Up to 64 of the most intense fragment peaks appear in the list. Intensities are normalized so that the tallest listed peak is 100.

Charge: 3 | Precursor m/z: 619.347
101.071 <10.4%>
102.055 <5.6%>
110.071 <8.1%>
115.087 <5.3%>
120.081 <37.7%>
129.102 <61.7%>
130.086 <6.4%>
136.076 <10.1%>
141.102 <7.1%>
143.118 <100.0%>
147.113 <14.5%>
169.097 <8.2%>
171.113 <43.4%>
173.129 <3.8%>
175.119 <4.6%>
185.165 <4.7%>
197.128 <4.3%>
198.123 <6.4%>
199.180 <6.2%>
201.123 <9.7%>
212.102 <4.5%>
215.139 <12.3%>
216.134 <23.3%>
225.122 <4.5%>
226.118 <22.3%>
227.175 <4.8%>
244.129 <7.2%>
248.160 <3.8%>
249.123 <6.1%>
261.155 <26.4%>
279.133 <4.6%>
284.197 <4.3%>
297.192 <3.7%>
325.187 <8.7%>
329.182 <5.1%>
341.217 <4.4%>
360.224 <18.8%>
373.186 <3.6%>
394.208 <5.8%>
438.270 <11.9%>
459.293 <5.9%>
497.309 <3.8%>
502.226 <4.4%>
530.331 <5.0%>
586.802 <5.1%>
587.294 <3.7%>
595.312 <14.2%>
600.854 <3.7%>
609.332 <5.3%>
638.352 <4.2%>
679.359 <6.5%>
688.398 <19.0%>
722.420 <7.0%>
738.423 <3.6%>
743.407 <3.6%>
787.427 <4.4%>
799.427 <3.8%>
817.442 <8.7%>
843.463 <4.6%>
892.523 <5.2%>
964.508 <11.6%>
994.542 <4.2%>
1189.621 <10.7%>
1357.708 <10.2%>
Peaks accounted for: y1+ +K 147.113, y2+ +N 261.155, y3+ +V 360.224, y4+ +V 459.293, y5+ +A 530.331, y7+ +GT 688.398, y8+ +E 817.442, y9+ +F 964.508, y11+ +PQ 1189.621, y11++ 595.312, y13+ +PA 1357.708, y13++ 679.359, y14++ +K 743.407, y16++ +IS 843.463, b2+ +AV 171.113, b3+ +I 284.197, b9+ 892.523, y1-H2O+ 129.102, y1-NH3+ 130.086, y2-NH3+ 244.129, y8-H2O+ 799.427, y11-NH3++ 586.802, a2+ 143.118, int PA-CO 141.102, int PA 169.097, int IS-CO 173.129, int PQ-CO 198.123, int IS 201.123, int SK 216.134, int PQ 226.118, int KPA 297.192, int GTAV 329.182, int PQF 373.186, int PAPQ 394.208, int PQFE 502.226, immonium Q 101.071, immonium E 102.055, immonium F 120.081
Candidate sequences: {"AVISKPAPQFEGTAVVNK": 0.99}
Formula: C84H138N22O25
Calculated mass: 1855.0203 Da
Matched intensity: 79%
Bonds covered: 13 of 17
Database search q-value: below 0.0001
Protein: thioredoxin-dependent peroxiredoxin (Prx4, Q9V3Q4)
Residues: 50-67
Stretches of unproven order: A1-V2, P6-A7, P8-Q9, G12-T13

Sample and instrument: Organism(s): Drosophila melanogaster. The protease here was trypsin. The fragmentation method was HCD, and the measurements were made on Q Exactive.